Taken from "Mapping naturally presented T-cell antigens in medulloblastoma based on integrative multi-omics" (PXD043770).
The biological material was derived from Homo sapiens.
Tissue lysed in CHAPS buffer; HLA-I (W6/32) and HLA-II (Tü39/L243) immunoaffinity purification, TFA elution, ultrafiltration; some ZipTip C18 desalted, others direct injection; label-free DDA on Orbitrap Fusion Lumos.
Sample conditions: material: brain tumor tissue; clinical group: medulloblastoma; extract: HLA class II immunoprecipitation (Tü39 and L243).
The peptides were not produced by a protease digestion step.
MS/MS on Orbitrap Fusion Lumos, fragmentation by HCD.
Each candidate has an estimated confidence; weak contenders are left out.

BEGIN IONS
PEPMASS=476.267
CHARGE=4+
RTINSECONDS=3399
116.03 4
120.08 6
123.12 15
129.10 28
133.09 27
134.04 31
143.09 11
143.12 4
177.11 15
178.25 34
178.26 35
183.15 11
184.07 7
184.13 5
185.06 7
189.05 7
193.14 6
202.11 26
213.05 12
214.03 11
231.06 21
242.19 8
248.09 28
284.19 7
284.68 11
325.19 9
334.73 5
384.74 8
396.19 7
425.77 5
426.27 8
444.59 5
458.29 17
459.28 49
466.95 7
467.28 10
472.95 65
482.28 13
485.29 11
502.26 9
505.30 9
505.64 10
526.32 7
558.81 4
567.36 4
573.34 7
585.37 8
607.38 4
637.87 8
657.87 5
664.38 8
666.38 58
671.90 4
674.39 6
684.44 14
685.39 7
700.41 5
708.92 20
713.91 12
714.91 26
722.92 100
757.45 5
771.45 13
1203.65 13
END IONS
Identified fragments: y1 +D (134.04); y2 +N (248.09); b2 +IK (242.19); b5 +NKT (585.37); b6 +W (771.45); b9++ +KFV (573.34); b10++ +E (637.87); b11++ +G (666.38); b11+++ (444.59); b12++ +L (722.92); b12+++ (482.28); y1-H2O (116.03); y2-NH3 (231.06); b5-H2O (567.36); b5-H2O++ (284.19); b12-H2O++ (713.91); PIN internal (325.19); imm F (120.08)
Rank 1: IKNKTWKFVEGLPIND, firm
PTMs: none
Molecular formula: C89H140N22O24
Calculated mass: 1901.0411 Da
Bonds covered: 9 of 15
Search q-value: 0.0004
Taxon: Homo sapiens
Measured neutral mass: 1901.039 Da
Residues the ladder does not order: I1-K2, N3-T5, K7-V9, P13-I14